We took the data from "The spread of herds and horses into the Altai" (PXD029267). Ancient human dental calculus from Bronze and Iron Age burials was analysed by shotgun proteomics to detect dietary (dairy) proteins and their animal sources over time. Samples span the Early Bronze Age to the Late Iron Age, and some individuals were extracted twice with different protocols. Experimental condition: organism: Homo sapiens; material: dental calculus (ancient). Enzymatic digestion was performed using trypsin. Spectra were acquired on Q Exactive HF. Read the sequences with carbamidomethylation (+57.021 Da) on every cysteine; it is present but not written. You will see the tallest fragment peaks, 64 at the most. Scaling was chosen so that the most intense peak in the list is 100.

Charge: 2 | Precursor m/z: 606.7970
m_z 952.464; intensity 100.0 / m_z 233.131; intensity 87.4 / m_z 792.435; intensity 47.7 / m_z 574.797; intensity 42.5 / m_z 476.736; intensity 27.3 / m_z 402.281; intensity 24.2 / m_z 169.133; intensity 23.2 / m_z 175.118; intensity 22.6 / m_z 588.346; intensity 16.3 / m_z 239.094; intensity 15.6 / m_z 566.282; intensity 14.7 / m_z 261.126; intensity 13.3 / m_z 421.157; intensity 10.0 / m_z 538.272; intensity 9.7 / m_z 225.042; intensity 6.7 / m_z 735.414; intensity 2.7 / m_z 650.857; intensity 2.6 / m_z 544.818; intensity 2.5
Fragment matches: 175.12 [y1], 233.13 [a2], 261.13 [b2], 402.28 [y3], 421.16 [b3], 476.74 [y8++], 574.80 [p-CH4SO++], 588.35 [y5], 735.41 [y6], 792.44 [y7], 952.46 [y8]
Candidates:
1. M(+15.99)ICGFADKVR, 0.99
PTMs: oxidation on M1
Molecular formula: C51H85N15O15S2
Mass error: +0.3 ppm
Bonds covered: 6 of 9
Stretches of unproven order: M1-I2, A6-D7, K8-V9